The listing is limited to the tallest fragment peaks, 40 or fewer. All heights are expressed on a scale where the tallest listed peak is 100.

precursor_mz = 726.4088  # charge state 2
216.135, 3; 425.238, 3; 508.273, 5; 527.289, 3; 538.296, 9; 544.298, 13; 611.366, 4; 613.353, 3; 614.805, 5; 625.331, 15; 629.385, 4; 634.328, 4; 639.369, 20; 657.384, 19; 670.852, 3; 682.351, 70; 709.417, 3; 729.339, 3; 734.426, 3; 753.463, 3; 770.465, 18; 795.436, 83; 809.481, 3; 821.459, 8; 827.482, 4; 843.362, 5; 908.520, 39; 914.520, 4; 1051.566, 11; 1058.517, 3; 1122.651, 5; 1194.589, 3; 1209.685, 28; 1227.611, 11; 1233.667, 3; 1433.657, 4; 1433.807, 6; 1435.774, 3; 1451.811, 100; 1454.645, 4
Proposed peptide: EISK[+86.0368]ILGSSYLR (0.90)
Chemical formula: C65H110N16O21
Monoisotopic mass: 1450.8031 Da
Bond coverage: 7 of 11
Source protein: ATP-binding cassette sub-family C member 4 (Abcc4, E9Q236)
Precursor neutral mass: 1450.803 Da
Order not shown by the fragments: E1-I2, S9-R12
Peak annotations: y4 (538.296), b4 (544.298), y5 (625.331), a5 (629.385), b5-H2O (639.369), b5 (657.384), y6 (682.351), b6 (770.465), y7 (795.436), b7-H2O (809.481), b7 (827.482), y8 (908.520), b8 (914.520), y9 (1122.651), y10 (1209.685), precursor (1451.811)

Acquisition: The analysed material came from Mus musculus. Sample conditions: material: kidney. Proteolytic enzyme: trypsin. Instrument: timsTOF Pro. Note that fragments of known charge are reported as if singly charged.